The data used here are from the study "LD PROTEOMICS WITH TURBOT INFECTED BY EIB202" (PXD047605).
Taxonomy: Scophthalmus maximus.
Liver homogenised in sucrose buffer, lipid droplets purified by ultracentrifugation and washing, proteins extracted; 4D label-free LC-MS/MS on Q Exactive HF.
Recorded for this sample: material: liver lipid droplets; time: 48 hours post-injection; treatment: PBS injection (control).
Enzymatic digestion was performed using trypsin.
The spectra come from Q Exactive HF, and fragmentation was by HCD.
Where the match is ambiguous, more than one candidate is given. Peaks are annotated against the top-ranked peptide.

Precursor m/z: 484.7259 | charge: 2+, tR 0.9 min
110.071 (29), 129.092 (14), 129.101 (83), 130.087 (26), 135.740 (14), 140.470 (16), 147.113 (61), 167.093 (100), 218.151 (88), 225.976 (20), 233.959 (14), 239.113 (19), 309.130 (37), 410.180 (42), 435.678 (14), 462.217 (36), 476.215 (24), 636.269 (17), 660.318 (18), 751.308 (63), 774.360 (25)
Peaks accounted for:
mz,ion
147.113,y1
218.151,y2
462.217,y4
660.318,y6
774.360,y7
309.130,b2
410.180,b3
636.269,b5
751.308,b6
129.101,y1-H2O
130.087,y1-NH3
167.093,a1
476.215,precursor-NH3++
110.071,immonium H
Matches:
#1 H(cam)NTPEDAK - uncertain
#2 (cam)-HNTPEDAK - outside chance
These differ only in where the modification sits.
Measured neutral mass: 967.437 Da